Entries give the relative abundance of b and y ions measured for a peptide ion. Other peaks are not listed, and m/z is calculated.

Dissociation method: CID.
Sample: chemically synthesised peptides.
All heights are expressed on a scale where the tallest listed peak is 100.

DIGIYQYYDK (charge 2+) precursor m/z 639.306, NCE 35
229.118 <10> <b2>
262.140 <3> <y2>
286.140 <24> <b3>
358.666 <1> <y5 2+>
399.224 <18> <b4>
425.203 <6> <y3>
440.198 <1> <y6 2+>
496.740 <1> <y7 2+>
525.251 <7> <y8 2+>
562.287 <7> <b5>
581.793 <3> <y9 2+>
588.266 <10> <y4>
690.346 <5> <b6>
716.325 <12> <y5>
853.409 <5> <b7>
879.388 <100> <y6>
992.472 <7> <y7>
1016.472 <4> <b8>
1049.494 <57> <y8>
1131.499 <4> <b9>

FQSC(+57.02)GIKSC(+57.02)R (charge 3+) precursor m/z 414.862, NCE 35
168.078 <1> <y2 2+>
175.119 <1> <y1>
211.594 <1> <y3 2+>
275.642 <1> <y4 2+>
276.134 <14> <b2>
332.184 <1> <y5 2+>
335.150 <1> <y2>
360.695 <2> <y6 2+>
363.166 <1> <b3>
422.182 <2> <y3>
440.710 <2> <y7 2+>
454.718 <1> <b8 2+>
484.226 <100> <y8 2+>
523.197 <1> <b4>
548.255 <16> <y9 2+>
550.277 <2> <y4>
580.218 <1> <b5>
663.361 <1> <y5>
693.302 <1> <b6>
720.382 <1> <y6>
821.397 <1> <b7>
880.413 <1> <y7>
908.429 <1> <b8>
967.445 <1> <y8>

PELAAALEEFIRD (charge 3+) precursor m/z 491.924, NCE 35
227.103 <2> <b2>
275.653 <4> <y4 2+>
290.146 <13> <y2>
340.174 <6> <y5 2+>
340.187 <6> <b3>
403.230 <27> <y3>
404.695 <22> <y6 2+>
411.224 <12> <b4>
461.237 <24> <y7 2+>
532.275 <2> <y9 2+>
550.298 <24> <y4>
553.298 <21> <b6>
624.335 <3> <y11 2+>
666.382 <19> <b7>
670.864 <100> <b12 2+>
679.341 <18> <y5>
688.856 <1> <y12 2+>
795.425 <5> <b8>
808.384 <7> <y6>
924.467 <6> <b9>
1071.536 <3> <b10>

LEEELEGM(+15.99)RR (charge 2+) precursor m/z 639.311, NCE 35
243.134 <12> <b2>
331.220 <2> <y2>
332.663 <1> <y5 2+>
372.177 <10> <b3>
389.205 <19> <y6 2+>
453.727 <36> <y7 2+>
478.255 <1> <y3>
501.219 <12> <b4>
518.248 <100> <y8 2+>
535.277 <28> <y4>
552.255 <1> <b9 2+>
582.769 <3> <y9 2+>
614.303 <5> <b5>
664.320 <2> <y5>
743.346 <13> <b6>
777.404 <2> <y6>
800.367 <1> <b7>
906.446 <1> <y7>
947.403 <1> <b8>
1035.489 <1> <y8>
1103.504 <10> <b9>

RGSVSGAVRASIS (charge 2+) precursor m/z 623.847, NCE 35
214.130 <1> <b2>
219.134 <1> <y2>
301.162 <1> <b3>
306.166 <1> <y3>
308.164 <1> <b7 2+>
352.208 <1> <y7 2+>
357.698 <1> <b8 2+>
377.203 <1> <y4>
400.230 <2> <b4>
424.235 <1> <y9 2+>
435.749 <18> <b9 2+>
471.267 <4> <b10 2+>
487.262 <2> <b5>
514.783 <25> <b11 2+>
517.285 <1> <y11 2+>
533.304 <3> <y5>
544.284 <2> <b6>
545.796 <1> <y12 2+>
571.325 <45> <b12 2+>
615.321 <100> <b7>
632.373 <1> <y6>
703.410 <1> <y7>
714.389 <13> <b8>
760.431 <4> <y8>
847.463 <7> <y9>
870.490 <1> <b9>
941.528 <1> <b10>
946.532 <2> <y10>
1028.560 <1> <b11>
1033.564 <4> <y11>
1090.585 <11> <y12>
1141.644 <1> <b12>

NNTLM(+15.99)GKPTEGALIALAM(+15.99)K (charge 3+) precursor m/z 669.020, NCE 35
229.093 <9> <b2>
275.157 <2> <y5 2+>
294.148 <10> <y2>
330.141 <7> <b3>
331.699 <5> <y6 2+>
365.185 <41> <y3>
388.192 <6> <b7 2+>
388.241 <6> <y7 2+>
443.225 <9> <b4>
452.270 <7> <y9 2+>
478.269 <69> <y4>
487.242 <4> <b9 2+>
516.792 <9> <y10 2+>
549.307 <100> <y5>
567.315 <10> <y11 2+>
580.274 <20> <b11 2+>
590.260 <26> <b5>
615.793 <63> <b12 2+>
615.842 <63> <y12 2+>
647.282 <68> <b6>
662.391 <70> <y6>
672.335 <7> <b13 2+>
679.889 <6> <y13 2+>
708.400 <38> <y14 2+>
728.877 <59> <b14 2+>
764.395 <83> <b15 2+>
775.377 <75> <b7>
775.475 <75> <y7>
781.918 <28> <y15 2+>
820.937 <39> <b16 2+>
838.460 <64> <y16 2+>
846.512 <17> <y8>
856.456 <20> <b17 2+>
872.429 <15> <b8>
888.984 <63> <y17 2+>
903.533 <25> <y9>
929.974 <36> <b18 2+>
973.477 <4> <b9>
1032.576 <7> <y10>
1102.520 <3> <b10>
1133.623 <2> <y11>
1159.541 <1> <b11>
1230.578 <8> <b12>
1230.676 <8> <y12>
1343.662 <2> <b13>
1456.746 <1> <b14>
1527.784 <1> <b15>

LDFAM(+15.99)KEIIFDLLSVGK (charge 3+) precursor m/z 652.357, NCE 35
204.134 <7> <y2>
229.118 <3> <b2>
252.163 <1> <y5 2+>
303.203 <13> <y3>
308.705 <1> <y6 2+>
366.219 <1> <y7 2+>
376.187 <5> <b3>
390.235 <66> <y4>
426.202 <5> <b7 2+>
439.753 <33> <y8 2+>
447.224 <2> <b4>
482.744 <36> <b8 2+>
496.295 <26> <y9 2+>
503.319 <37> <y5>
539.286 <42> <b9 2+>
552.837 <2> <y10 2+>
594.259 <11> <b5>
612.820 <41> <b10 2+>
616.403 <23> <y6>
617.358 <9> <y11 2+>
670.334 <42> <b11 2+>
681.406 <4> <y12 2+>
722.354 <2> <b6>
726.876 <78> <b12 2+>
731.430 <59> <y7>
754.923 <9> <y13 2+>
783.418 <61> <b13 2+>
790.442 <10> <y14 2+>
826.934 <25> <b14 2+>
851.397 <12> <b7>
863.976 <37> <y15 2+>
876.468 <11> <b15 2+>
878.498 <100> <y8>
904.979 <14> <b16 2+>
921.490 <5> <y16 2+>
964.481 <41> <b8>
991.582 <21> <y9>
1077.565 <23> <b9>
1104.666 <1> <y10>
1224.633 <1> <b10>
1233.709 <1> <y11>
1339.660 <1> <b11>
1452.744 <1> <b12>

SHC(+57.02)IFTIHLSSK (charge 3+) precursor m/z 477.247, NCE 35
147.113 <2> <y1>
161.092 <1> <y3 2+>
193.068 <1> <b3 2+>
225.098 <37> <b2>
234.145 <3> <y2>
286.164 <19> <y5 2+>
321.177 <10> <y3>
323.144 <1> <b5 2+>
342.706 <8> <y6 2+>
373.668 <6> <b6 2+>
385.129 <9> <b3>
393.229 <6> <y7 2+>
430.210 <1> <b7 2+>
434.261 <23> <y4>
466.764 <15> <y8 2+>
498.213 <20> <b4>
498.740 <20> <b8 2+>
523.306 <11> <y9 2+>
555.282 <8> <b9 2+>
571.320 <33> <y5>
598.798 <6> <b10 2+>
603.321 <100> <y10 2+>
642.314 <7> <b11 2+>
645.281 <6> <b5>
671.850 <1> <y11 2+>
684.404 <11> <y6>
746.329 <9> <b6>
785.452 <12> <y7>
859.413 <6> <b7>
932.520 <15> <y8>
996.472 <1> <b8>
1045.604 <1> <y9>

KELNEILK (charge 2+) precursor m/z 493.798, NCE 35
147.113 <4> <y1>
243.140 <2> <b4 2+>
258.145 <2> <b2>
260.197 <5> <y2>
307.661 <1> <b5 2+>
308.687 <1> <y5 2+>
364.203 <2> <b6 2+>
365.229 <2> <y6 2+>
371.229 <3> <b3>
373.281 <10> <y3>
429.750 <1> <y7 2+>
485.272 <100> <b4>
502.324 <2> <y4>
614.314 <6> <b5>
616.366 <4> <y5>
727.398 <7> <b6>
729.451 <10> <y6>
840.483 <16> <b7>
858.493 <25> <y7>

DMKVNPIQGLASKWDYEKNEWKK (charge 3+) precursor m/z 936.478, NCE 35
275.208 <1> <y2>
343.171 <1> <b6 2+>
375.170 <2> <b3>
461.287 <4> <y3>
474.238 <13> <b4>
481.259 <1> <y7 2+>
492.253 <1> <b9 2+>
548.795 <1> <b10 2+>
562.790 <2> <y8 2+>
584.313 <1> <b11 2+>
588.281 <8> <b5>
590.330 <2> <y4>
620.304 <1> <y9 2+>
685.334 <1> <b6>
704.373 <5> <y5>
713.344 <5> <y10 2+>
777.391 <2> <y11 2+>
784.916 <2> <b14 2+>
798.418 <3> <b7>
820.907 <5> <y12 2+>
832.468 <7> <y6>
842.430 <10> <b15 2+>
856.426 <5> <y13 2+>
912.968 <2> <y14 2+>
926.476 <2> <b8>
941.478 <2> <y15 2+>
961.510 <2> <y7>
983.498 <1> <b9>
988.483 <4> <b17 2+>
1005.508 <4> <y16 2+>
1052.530 <5> <b18 2+>
1062.050 <5> <y17 2+>
1096.582 <5> <b10>
1109.552 <2> <b19 2+>
1110.576 <69> <y18 2+>
1124.573 <11> <y8>
1167.598 <100> <y19 2+>
1167.619 <100> <b11>
1174.073 <10> <b20 2+>
1217.132 <69> <y20 2+>
1239.600 <5> <y9>
1254.651 <2> <b12>
1267.113 <10> <b21 2+>
1281.179 <8> <y21 2+>
1331.160 <7> <b22 2+>
1346.699 <1> <y22 2+>
1382.746 <2> <b13>
1425.680 <7> <y10>
1553.775 <1> <y11>
1568.825 <1> <b14>
1640.807 <2> <y12>
1683.852 <1> <b15>
1711.844 <1> <y13>
1824.928 <1> <y14>
1846.916 <1> <b16>
1881.949 <1> <y15>
1975.958 <1> <b17>

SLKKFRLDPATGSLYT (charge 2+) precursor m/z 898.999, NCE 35
283.129 <1> <y2>
329.218 <1> <b3>
396.213 <1> <y3>
457.313 <1> <b4>
483.245 <1> <y4>
540.266 <1> <y5>
543.327 <1> <b9 2+>
578.846 <1> <b10 2+>
597.312 <1> <y11 2+>
604.382 <1> <b5>
629.369 <2> <b11 2+>
641.314 <2> <y6>
657.880 <5> <b12 2+>
670.846 <1> <y12 2+>
701.396 <8> <b13 2+>
712.351 <1> <y7>
734.893 <3> <y13 2+>
757.938 <47> <b14 2+>
760.483 <4> <b6>
798.941 <3> <y14 2+>
809.404 <55> <y8>
839.470 <100> <b15 2+>
855.483 <1> <y15 2+>
873.567 <4> <b7>
924.431 <1> <y9>
988.594 <92> <b8>
1037.515 <1> <y10>
1085.647 <1> <b9>
1156.684 <8> <b10>
1193.616 <2> <y11>
1257.731 <2> <b11>
1314.753 <1> <b12>
1340.684 <5> <y12>
1401.785 <1> <b13>
1468.779 <3> <y13>
1514.869 <1> <b14>
1596.874 <1> <y14>
1677.932 <1> <b15>

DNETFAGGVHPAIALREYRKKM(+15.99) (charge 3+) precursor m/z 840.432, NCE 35
289.676 <1> <y4 2+>
294.148 <1> <y2>
359.120 <2> <b3>
371.207 <1> <y5 2+>
422.243 <1> <y3>
460.167 <3> <b4>
563.252 <1> <b11 2+>
570.321 <1> <y8 2+>
578.344 <1> <y4>
605.840 <2> <y9 2+>
607.236 <3> <b5>
662.382 <2> <y10 2+>
678.273 <4> <b6>
697.900 <1> <y11 2+>
735.294 <2> <b7>
741.408 <3> <y5>
746.427 <19> <y12 2+>
747.373 <4> <b15 2+>
792.316 <2> <b8>
814.956 <32> <y13 2+>
825.423 <1> <b16 2+>
864.491 <9> <y14 2+>
870.450 <1> <y6>
889.945 <14> <b17 2+>
891.384 <2> <b9>
893.001 <26> <y15 2+>
921.512 <100> <y16 2+>
957.031 <91> <y17 2+>
971.476 <1> <b18 2+>
1026.551 <1> <y7>
1028.443 <5> <b10>
1030.565 <53> <y18 2+>
1049.527 <5> <b19 2+>
1081.089 <29> <y19 2+>
1113.574 <2> <b20 2+>
1125.496 <1> <b11>
1139.635 <1> <y8>
1145.610 <4> <y20 2+>
1177.622 <1> <b21 2+>
1196.533 <1> <b12>
1202.631 <1> <y21 2+>
1210.672 <1> <y9>
1309.617 <1> <b13>
1323.757 <1> <y10>
1380.654 <1> <b14>
1394.794 <1> <y11>
1491.846 <1> <y12>
1493.738 <1> <b15>
1628.905 <1> <y13>
1778.882 <1> <b17>
1913.054 <1> <y17>

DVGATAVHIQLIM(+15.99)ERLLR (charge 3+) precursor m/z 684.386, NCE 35
201.147 <1> <y3 2+>
215.103 <4> <b2>
272.124 <5> <b3>
279.198 <2> <y4 2+>
288.203 <7> <y2>
343.161 <5> <b4>
376.190 <1> <b8 2+>
401.287 <1> <y3>
417.237 <1> <y6 2+>
444.209 <3> <b5>
473.779 <2> <y7 2+>
515.246 <4> <b6>
530.321 <2> <y8 2+>
553.304 <4> <b11 2+>
557.388 <3> <y4>
594.350 <12> <y9 2+>
614.314 <10> <b7>
719.422 <21> <y11 2+>
751.373 <5> <b8>
768.956 <17> <y12 2+>
804.474 <27> <y13 2+>
825.935 <3> <b15 2+>
854.998 <39> <y14 2+>
864.457 <3> <b9>
882.477 <14> <b16 2+>
890.517 <10> <y15 2+>
919.027 <100> <y16 2+>
939.019 <4> <b17 2+>
946.550 <1> <y7>
968.562 <2> <y17 2+>
992.516 <1> <b10>
1059.634 <1> <y8>
1105.600 <1> <b11>
1187.693 <1> <y9>
1218.684 <1> <b12>
1650.863 <1> <b15>